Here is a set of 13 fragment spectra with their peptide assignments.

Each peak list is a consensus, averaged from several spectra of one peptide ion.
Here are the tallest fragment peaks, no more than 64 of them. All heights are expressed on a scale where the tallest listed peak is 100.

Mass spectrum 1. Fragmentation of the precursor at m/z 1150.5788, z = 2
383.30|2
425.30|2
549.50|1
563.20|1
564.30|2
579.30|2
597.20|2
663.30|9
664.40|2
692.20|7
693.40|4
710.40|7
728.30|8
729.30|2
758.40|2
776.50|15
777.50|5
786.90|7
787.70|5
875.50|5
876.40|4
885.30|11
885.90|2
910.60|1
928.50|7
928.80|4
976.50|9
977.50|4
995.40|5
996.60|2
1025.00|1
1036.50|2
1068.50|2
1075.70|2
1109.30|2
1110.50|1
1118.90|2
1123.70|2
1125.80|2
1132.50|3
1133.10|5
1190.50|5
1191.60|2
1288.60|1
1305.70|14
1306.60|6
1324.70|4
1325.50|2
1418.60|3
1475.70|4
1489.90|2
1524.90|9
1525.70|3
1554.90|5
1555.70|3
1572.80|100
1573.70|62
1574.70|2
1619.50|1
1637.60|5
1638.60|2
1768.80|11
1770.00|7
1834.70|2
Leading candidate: LDESSPVPGIDDVTVINTETAK
ID confidence: confident
Mods: none
Chemical formula: C98H162N24O39
Protein: Chromatin structure-remodeling complex subunit rsc1 (rsc1, O74964)
Residues: 705-726
Annotation:
ion	m/z
y6	663.30
y6+i	664.40
b7-H2O	710.40
b7	728.30
b7+i	729.30
y7-H2O	758.40
y7	776.50
y7+i	777.50
y15(2+)	786.90
y8	875.50
y17(2+)	885.30
y18(2+)	928.50
y9	976.50
b10	995.40
b10+i	996.60
y10	1075.70
y11	1190.50
y11+i	1191.60
y12	1305.70
b13	1324.70
b13+i	1325.50
y13	1418.60
y14	1475.70
b15	1524.90
y15-H2O	1554.90
y15	1572.80
y15+i	1573.70
b16	1637.60
b16+i	1638.60
y17	1768.80
y17+i	1770.00

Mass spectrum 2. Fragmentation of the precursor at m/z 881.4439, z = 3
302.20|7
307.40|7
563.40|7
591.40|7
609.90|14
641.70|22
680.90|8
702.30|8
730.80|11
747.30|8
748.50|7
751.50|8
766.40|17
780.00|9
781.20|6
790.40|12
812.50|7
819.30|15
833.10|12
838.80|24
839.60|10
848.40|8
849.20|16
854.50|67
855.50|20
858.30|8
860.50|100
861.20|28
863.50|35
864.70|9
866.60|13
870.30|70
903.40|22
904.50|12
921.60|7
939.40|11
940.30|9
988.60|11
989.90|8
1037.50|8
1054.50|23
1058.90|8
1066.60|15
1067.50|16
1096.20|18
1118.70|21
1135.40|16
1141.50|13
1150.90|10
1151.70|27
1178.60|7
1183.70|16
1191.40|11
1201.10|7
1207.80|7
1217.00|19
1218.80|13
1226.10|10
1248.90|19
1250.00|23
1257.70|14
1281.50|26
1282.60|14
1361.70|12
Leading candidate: KPVQGYDISFLITNYHTEEM[Oxidation]LK
ID confidence: confident
Mods: oxidation on M20
Chemical formula: C120H184N28O37S
Protein: Actin-related protein 2/3 complex subunit 4 (arc4, Q92352)
Residues: 107-128
Annotation:
ion	m/z
b3-H2O	307.40
y18(3+)	730.80
y6	766.40
b14-H2O(2+)	780.00
b15(2+)	870.30
y7	903.40
y7+i	904.50
b16(2+)	939.40
b9	988.60
b17(2+)	989.90
b18(2+)	1054.50
y8	1066.60
y17(2+)	1067.50
b19(2+)	1118.70
b10	1135.40
y21(2+)	1257.70
y10	1281.50
y10+i	1282.60
b12	1361.70

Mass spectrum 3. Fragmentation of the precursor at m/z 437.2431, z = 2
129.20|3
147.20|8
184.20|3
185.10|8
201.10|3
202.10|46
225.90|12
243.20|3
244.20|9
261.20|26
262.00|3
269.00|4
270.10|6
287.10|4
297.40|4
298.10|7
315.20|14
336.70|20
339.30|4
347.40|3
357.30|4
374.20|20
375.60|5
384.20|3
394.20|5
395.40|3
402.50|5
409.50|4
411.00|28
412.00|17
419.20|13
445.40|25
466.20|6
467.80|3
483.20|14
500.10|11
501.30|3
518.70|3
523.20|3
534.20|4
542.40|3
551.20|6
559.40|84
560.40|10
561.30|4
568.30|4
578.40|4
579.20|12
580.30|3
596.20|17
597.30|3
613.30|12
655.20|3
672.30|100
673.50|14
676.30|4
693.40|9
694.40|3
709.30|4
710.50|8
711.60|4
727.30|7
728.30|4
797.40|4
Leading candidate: SNLNALNK
ID confidence: confident
Mods: none
Chemical formula: C36H64N12O13
Protein: Pyridoxal reductase (plr1, O14295)
Residues: 292-299
Annotation:
ion	m/z
y1-H2O	129.20
y1	147.20
b2-H2O	184.20
b2-NH3	185.10
b2	202.10
y2-H2O	243.20
y2-NH3	244.20
y2	261.20
a3	287.10
b3-NH3	298.10
b3	315.20
y6(2+)	336.70
y3-NH3	357.30
y3	374.20
y4	445.40
b5-NH3	483.20
b5	500.10
b5+i	501.30
y5-NH3	542.40
y5	559.40
y5+i	560.40
b6-NH3	596.20
b6-NH3+i	597.30
b6	613.30
y6	672.30
b7-H2O	709.30
b7	727.30
b7+i	728.30

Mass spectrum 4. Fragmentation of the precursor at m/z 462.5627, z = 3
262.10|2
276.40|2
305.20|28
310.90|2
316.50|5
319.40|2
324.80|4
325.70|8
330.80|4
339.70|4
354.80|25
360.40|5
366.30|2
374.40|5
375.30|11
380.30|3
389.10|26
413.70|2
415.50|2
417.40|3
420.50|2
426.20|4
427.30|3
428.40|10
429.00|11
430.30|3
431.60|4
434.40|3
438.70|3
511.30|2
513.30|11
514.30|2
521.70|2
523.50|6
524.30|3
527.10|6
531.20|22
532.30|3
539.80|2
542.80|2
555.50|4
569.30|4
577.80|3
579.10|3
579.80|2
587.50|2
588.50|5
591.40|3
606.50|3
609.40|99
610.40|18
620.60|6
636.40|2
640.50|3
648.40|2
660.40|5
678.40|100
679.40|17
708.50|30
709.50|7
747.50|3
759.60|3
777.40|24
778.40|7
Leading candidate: KGEESFVFWEK
ID confidence: confident
Mods: none
Chemical formula: C66H92N14O19
Protein: N-terminal acetyltransferase B complex subunit arm1 (arm1, Q9Y809)
Residues: 57-67
Annotation:
ion	m/z
y4(2+)	305.20
y5(2+)	354.80
b7(2+)	389.10
y6(2+)	428.40
b5-H2O	513.30
b5-H2O+i	514.30
b5	531.20
b5+i	532.30
y4	609.40
y4+i	610.40
b6	678.40
b6+i	679.40
y5	708.50
y5+i	709.50
b7	777.40
b7+i	778.40

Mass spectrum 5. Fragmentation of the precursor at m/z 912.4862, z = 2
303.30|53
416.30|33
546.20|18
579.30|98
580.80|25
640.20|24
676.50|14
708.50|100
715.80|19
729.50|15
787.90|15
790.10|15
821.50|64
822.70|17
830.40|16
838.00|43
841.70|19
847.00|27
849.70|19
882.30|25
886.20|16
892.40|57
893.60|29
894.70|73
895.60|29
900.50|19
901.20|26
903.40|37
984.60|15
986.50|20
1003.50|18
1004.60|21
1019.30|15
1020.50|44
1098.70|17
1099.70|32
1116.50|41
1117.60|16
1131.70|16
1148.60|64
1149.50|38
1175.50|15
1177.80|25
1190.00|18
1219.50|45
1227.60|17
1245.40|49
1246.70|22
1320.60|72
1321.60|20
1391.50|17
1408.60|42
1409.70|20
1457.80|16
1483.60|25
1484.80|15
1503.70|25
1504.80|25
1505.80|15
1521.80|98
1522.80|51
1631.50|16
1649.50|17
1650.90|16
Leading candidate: LNIYTAQQALEYIGAR
ID confidence: confident
Mods: none
Chemical formula: C82H130N22O25
Protein: DNA-directed RNA polymerase III subunit RPC2 (rpc2, Q10233)
Residues: 301-316
Annotation:
ion	m/z
y3	303.30
y4	416.30
y5	579.30
b6	676.50
y6	708.50
y7	821.50
y15-H2O(2+)	847.00
y8	892.40
y8+i	893.60
p-H2O(2+)	903.40
b9-NH3	986.50
b9	1003.50
y9	1020.50
b10	1116.50
b10+i	1117.60
y10	1148.60
y10+i	1149.50
y11	1219.50
b11-H2O	1227.60
b11	1245.40
y12	1320.60
y12+i	1321.60
b12-NH3	1391.50
b12	1408.60
b12+i	1409.70
y13	1483.60
b13-H2O	1503.70
b13-H2O+i	1504.80
b13	1521.80
b13+i	1522.80

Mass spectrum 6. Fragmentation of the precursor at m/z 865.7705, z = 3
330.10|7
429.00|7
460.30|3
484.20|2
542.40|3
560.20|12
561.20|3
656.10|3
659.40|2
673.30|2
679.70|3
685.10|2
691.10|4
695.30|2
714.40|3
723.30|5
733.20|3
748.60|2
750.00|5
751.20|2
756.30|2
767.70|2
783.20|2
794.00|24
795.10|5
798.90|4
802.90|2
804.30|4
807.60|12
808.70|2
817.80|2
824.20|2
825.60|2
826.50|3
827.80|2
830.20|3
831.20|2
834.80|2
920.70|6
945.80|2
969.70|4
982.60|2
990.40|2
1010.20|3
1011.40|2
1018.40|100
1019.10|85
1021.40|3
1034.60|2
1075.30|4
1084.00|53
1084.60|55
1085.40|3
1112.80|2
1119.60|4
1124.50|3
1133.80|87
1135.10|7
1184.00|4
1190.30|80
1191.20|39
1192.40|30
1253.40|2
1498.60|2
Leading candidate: SEIVMPVLLDSTGNQIDVSHPSEK
ID confidence: confident
Mods: none
Chemical formula: C111H183N29O40S
Protein: Pyruvate carboxylase (pyr1, Q9UUE1)
Residues: 523-546
Annotation:
ion	m/z
b3	330.10
b4	429.00
y4	460.30
b5	560.20
b5+i	561.20
b7	756.30
y7	783.20
y22(3+)	794.00
y15(2+)	807.60
y17(2+)	920.70
b9	982.60
y19(2+)	1018.40
y20(2+)	1084.00
y21(2+)	1133.80
y22(2+)	1190.30
y14	1498.60

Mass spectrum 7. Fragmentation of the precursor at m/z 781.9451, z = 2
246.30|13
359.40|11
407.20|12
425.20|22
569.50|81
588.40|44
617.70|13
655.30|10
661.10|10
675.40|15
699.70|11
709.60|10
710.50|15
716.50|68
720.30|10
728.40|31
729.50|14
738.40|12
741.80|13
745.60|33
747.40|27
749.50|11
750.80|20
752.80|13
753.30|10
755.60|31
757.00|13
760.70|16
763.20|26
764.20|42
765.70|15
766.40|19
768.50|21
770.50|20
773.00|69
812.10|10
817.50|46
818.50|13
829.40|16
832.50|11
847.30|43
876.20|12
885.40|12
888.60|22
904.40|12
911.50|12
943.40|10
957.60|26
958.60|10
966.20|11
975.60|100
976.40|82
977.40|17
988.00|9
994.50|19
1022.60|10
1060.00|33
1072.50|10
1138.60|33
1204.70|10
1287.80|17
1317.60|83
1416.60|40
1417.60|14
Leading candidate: Q[Gln->pyro-Glu]ISLYSATFPLIVK
ID confidence: confident
Mods: cyclisation to pyroglutamate on Q1
Chemical formula: C76H119N15O20
Protein: Putative ATP-dependent RNA helicase ste13 (ste13, Q09181)
Residues: 219-232
Annotation:
ion	m/z
y2	246.30
y3	359.40
b4-H2O	407.20
b4	425.20
y5	569.50
b5	588.40
b6	675.40
y6	716.50
b7-H2O	728.40
b7-H2O+i	729.50
p-H2O(2+)	773.00
y7	817.50
y7+i	818.50
b8-H2O	829.40
b8	847.30
y8	888.60
y9-H2O	957.60
y9	975.60
b9	994.50
y10	1138.60
b11	1204.70
b12	1317.60

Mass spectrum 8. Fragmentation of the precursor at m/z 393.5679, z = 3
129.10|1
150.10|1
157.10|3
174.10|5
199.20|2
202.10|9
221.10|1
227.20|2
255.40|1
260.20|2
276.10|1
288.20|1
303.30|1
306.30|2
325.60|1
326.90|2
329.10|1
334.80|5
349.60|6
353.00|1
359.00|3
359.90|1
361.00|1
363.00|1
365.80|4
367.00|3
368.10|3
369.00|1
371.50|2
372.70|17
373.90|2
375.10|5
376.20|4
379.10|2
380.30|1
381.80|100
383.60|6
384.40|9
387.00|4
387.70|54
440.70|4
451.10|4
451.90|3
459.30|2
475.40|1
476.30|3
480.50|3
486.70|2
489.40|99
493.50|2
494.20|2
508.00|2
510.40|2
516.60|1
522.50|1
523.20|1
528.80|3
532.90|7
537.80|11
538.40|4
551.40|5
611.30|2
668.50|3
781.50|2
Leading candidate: NSPVLGTIHLK
ID confidence: confident
Mods: none
Chemical formula: C53H91N15O15
Protein: Probable Rho-type GTPase-activating protein 2 (rga2, Q10164)
Residues: 754-764
Annotation:
ion	m/z
a2	174.10
b2	202.10
y6(2+)	334.80
p-H2O(3+)	387.70
y8(2+)	440.70
y9(2+)	489.40
y10(2+)	532.90
y6	668.50

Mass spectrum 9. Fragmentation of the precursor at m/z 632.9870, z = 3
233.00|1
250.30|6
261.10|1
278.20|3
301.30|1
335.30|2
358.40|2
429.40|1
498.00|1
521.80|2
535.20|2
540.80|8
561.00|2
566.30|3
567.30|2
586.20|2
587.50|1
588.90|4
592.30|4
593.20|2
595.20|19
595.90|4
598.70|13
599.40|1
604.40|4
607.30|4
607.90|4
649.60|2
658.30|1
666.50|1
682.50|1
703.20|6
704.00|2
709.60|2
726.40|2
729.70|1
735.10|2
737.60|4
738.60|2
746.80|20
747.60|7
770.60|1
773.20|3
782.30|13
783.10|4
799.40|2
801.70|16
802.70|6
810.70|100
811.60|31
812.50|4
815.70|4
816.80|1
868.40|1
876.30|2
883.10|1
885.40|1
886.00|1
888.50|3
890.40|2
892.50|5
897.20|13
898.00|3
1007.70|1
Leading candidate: NYGASHFIIGRDHAGPGK
ID confidence: confident
Mods: none
Chemical formula: C84H125N27O24
Protein: Sulfate adenylyltransferase (sua1, P78937)
Residues: 278-295
Annotation:
ion	m/z
b2	278.20
b3	335.30
y11(2+)	561.00
y6	566.30
y17(3+)	595.20
y13(2+)	703.20
b13(2+)	735.10
y14(2+)	746.80
y15(2+)	782.30
y16-H2O(2+)	801.70
y16(2+)	810.70

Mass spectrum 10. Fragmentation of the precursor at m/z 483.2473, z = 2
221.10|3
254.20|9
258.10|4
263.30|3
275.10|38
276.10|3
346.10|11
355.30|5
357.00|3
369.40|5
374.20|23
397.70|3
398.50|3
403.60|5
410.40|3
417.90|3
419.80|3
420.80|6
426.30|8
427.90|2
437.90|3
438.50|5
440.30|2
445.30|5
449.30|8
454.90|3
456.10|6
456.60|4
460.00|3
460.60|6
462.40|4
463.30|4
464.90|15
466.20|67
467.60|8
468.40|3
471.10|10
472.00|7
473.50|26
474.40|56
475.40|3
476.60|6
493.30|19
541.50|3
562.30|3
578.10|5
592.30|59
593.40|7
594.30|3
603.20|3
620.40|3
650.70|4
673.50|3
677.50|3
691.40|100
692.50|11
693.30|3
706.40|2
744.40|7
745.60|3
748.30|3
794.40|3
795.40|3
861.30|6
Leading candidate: NC[Carbamidomethyl]VVFGAAK
ID confidence: confident
Mods: carbamidomethylation on C2
Chemical formula: C42H68N12O12S
Protein: Uncharacterized oxidoreductase C1739.08c (SPCC1739.08c, O74470)
Residues: 23-31
Annotation:
ion	m/z
b2-NH3	258.10
b2	275.10
a3 or y4	346.10
b3	374.20
p-H2O(2+)	474.40
y5	493.30
y6	592.30
y6+i	593.40
b5	620.40
y7	691.40
y7+i	692.50
b7	748.30

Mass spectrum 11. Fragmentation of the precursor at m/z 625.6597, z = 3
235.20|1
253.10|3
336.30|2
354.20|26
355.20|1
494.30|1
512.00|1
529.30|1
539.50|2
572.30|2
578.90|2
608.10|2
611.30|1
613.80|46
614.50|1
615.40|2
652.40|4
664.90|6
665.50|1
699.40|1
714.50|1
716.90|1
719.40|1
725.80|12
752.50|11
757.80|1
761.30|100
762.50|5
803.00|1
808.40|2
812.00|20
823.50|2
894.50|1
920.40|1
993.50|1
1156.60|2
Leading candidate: QITSVVASADALFFATPH
ID confidence: fairly confident
Mods: none
Chemical formula: C86H131N21O26
Protein: Sulfite reductase [NADPH] subunit beta (sir1, Q1K9C2)
Residues: 91-108
Annotation:
ion	m/z
y2	253.10
y3	354.20
y3+i	355.20
y12-H2O(2+)	615.40
b13(2+)	652.40
y13-H2O(2+)	664.90
b14(2+)	725.80
b15-H2O(2+)	752.50
b15(2+)	761.30
b16(2+)	812.00
b12	1156.60

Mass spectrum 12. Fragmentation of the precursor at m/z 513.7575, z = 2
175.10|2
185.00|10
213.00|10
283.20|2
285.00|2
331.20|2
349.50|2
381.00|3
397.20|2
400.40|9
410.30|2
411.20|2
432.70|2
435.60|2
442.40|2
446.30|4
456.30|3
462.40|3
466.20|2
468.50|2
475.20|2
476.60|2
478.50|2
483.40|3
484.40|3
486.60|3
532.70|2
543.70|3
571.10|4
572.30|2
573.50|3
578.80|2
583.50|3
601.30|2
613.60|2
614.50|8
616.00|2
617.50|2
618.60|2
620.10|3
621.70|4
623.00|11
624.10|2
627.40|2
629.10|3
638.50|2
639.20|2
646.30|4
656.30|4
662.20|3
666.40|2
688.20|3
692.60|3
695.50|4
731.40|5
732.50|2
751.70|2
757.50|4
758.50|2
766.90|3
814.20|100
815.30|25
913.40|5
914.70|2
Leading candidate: IVGWC[Carbamidomethyl]TYK
ID confidence: confident
Mods: carbamidomethylation on C5
Chemical formula: C48H71N11O12S
Protein: Probable DNA-directed RNA polymerase I subunit RPA2 (rpa2, Q9P7X8)
Residues: 567-574
Annotation:
ion	m/z
a2	185.00
b2	213.00
b4	456.30
y4	571.10
y6	814.20
y6+i	815.30
y7	913.40

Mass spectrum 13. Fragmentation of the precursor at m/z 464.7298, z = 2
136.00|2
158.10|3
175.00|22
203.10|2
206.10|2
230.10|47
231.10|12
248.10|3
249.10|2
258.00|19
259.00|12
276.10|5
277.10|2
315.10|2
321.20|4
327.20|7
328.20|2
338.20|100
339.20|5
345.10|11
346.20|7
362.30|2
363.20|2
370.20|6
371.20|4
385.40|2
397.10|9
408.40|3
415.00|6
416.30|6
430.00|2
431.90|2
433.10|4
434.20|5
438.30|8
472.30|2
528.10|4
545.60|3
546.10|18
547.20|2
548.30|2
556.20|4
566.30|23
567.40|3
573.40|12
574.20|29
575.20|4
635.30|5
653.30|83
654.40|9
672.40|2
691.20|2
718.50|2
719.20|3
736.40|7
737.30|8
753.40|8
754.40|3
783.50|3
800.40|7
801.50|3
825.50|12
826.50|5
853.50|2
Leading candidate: QFSDIYR
ID confidence: confident
Mods: none
Chemical formula: C42H61N11O13
Protein: NAD-dependent malic enzyme (mae2, P40375)
Residues: 113-119
Annotation:
ion	m/z
y1-NH3	158.10
y1	175.00
a2	248.10
b2-H2O	258.00
b2	276.10
y2-NH3	321.20
y5(2+)	327.20
y2	338.20
b3-H2O	345.10
y3-NH3	434.20
y4	566.30
y4+i	567.40
b5-H2O	573.40
b5-NH3	574.20
b5-NH3+i	575.20
y5-H2O	635.30
y5	653.30
y5+i	654.40
b6-H2O	736.40
b6-NH3	737.30
y6	800.40
y6+i	801.50

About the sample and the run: This one is from Schizosaccharomyces pombe. Fragmented using CID. Low-resolution MS/MS; allow 0.5 m/z on fragment masses.